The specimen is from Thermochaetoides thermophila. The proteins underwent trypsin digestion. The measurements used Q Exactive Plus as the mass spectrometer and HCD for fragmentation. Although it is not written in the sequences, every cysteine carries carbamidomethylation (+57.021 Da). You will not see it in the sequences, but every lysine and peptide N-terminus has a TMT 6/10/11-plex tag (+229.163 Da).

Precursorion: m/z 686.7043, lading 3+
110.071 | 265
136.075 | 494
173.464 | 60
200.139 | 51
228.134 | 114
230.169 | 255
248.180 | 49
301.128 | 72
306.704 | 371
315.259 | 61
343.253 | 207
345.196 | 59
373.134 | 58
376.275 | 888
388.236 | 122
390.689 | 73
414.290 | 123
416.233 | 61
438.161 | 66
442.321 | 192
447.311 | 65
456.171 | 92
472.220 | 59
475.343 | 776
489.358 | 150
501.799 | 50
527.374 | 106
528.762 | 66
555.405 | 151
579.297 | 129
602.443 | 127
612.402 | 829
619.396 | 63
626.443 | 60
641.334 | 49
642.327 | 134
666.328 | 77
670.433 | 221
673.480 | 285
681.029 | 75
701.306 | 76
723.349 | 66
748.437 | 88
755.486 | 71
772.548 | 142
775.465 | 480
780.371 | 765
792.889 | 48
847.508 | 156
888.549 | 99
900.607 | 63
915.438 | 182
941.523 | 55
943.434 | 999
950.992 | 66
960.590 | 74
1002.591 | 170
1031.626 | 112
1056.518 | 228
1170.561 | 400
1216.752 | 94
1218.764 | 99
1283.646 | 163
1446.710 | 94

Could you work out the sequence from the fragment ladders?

The precursor at m/z 686.7043 with charge 3+ has a neutral mass of 2057.091 Da.

y ions read from the C-terminal end; the starting point is water plus a proton (19.018):
y1 376.275: +357.257 = K(+229.16)
y2 475.343: +99.068 = V
y3 612.402: +137.059 = H
y4 775.465: +163.063 = Y
y5 888.549: +113.084 = L/I
y6 1002.591: +114.042 = N
From: last y ion; to: whole peptide (MH+); difference: 1055.51 = a gap of unknown composition

b series, read from the N-terminus, beginning at a proton (1.007):
b1 345.196: +344.189 = D with the terminal +229.16
b2 416.233: +71.037 = A
b3 579.297: +163.064 = Y
b4 666.328: +87.031 = S
b5 723.349: +57.021 = G
b6 780.371: +57.022 = G
b7 943.434: +163.063 = Y
b8 1056.518: +113.084 = L/I
b9 1170.561: +114.043 = N
b10 1283.646: +113.085 = L/I
b11 1446.710: +163.064 = Y
Last b ion to MH+ minus water: 593.38 = a gap of unknown composition

We match the spectrum to DAYSGGYINLYHVK, calculated mass 2057.099 Da. These steps cannot tell L from I.

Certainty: 0.99
Annotation:
  376.28 y1
  475.34 y2
  612.40 y3
  306.70 y3++
  775.47 y4
  388.24 y4++
  888.55 y5
  1002.59 y6
  501.80 y6++
  345.20 b1
  416.23 b2
  579.30 b3
  666.33 b4
  723.35 b5
  780.37 b6
  943.43 b7
  1056.52 b8
  1170.56 b9
  1283.65 b10
  1446.71 b11
  915.44 a7
  681.03 prec-NH3+++
  200.14 int IN-CO
  228.13 int IN
  301.13 int YH
  110.07 H immonium
  136.08 Y immonium
  230.17 cleaved tag